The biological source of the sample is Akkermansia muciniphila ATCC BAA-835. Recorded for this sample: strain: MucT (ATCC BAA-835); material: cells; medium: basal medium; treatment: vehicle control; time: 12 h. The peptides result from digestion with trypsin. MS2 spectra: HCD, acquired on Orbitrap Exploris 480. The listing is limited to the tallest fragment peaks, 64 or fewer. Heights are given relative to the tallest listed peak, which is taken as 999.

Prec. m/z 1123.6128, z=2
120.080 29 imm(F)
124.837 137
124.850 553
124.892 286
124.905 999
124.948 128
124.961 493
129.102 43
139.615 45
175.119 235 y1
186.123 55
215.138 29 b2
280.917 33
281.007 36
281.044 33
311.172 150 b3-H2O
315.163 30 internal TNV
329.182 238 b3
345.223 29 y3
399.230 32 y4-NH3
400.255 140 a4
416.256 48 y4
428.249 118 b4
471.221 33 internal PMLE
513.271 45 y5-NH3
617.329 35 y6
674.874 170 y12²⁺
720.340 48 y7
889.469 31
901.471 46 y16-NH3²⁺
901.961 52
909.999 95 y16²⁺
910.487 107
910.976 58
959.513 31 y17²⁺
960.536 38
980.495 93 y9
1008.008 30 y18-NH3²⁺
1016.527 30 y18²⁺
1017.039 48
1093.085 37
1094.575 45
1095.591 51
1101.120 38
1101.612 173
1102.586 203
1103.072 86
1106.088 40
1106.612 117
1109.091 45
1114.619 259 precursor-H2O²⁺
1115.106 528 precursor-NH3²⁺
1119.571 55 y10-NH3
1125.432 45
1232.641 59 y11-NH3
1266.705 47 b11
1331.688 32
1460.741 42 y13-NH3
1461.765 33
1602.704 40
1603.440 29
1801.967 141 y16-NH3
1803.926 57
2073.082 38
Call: LTNVPMLEVLRFICSNAGLR (0.99)
Mods: none
Formula: C99H168N28O27S2
Theoretical neutral mass: 2245.2075 Da
Error: +1.6 ppm
Share of listed intensity explained: 40%
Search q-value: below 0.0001
Source protein: Type II and III secretion system protein (Amuc_1098, B2UR39)
Position in protein: 382-401
Taxon: Akkermansia muciniphila
Measured neutral mass: 2245.211 Da